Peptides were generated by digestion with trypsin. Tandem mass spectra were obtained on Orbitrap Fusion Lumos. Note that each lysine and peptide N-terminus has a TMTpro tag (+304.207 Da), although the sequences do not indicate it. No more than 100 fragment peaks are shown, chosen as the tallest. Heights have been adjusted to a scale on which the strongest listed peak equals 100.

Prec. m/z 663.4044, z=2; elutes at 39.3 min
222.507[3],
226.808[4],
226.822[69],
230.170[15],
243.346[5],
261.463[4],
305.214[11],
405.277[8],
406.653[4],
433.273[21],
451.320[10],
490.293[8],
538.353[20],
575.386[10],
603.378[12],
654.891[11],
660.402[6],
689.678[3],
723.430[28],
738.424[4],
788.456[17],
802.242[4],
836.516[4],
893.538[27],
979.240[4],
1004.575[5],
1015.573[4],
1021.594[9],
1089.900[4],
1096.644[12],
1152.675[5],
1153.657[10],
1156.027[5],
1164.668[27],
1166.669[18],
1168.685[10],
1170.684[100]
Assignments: 451.32 y1; 538.35 y2; 723.43 y4; 836.52 y5; 893.54 y6; 433.27 b1; 490.29 b2; 603.38 b3; 660.40 b4; 788.46 b5; 405.28 a1; 575.39 a3; 654.89 precursor-17^2+; 305.21 tag ion
Best candidate: QGLGQSK [near certain, 99%]
Modified residues: only the fixed ones
Molecular formula: C45[13C]14H102N12[15N]4O17
Calculated mass: 1324.7960 Da
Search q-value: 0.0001
Measured neutral mass: 1324.794 Da
Residues the ladder does not order: none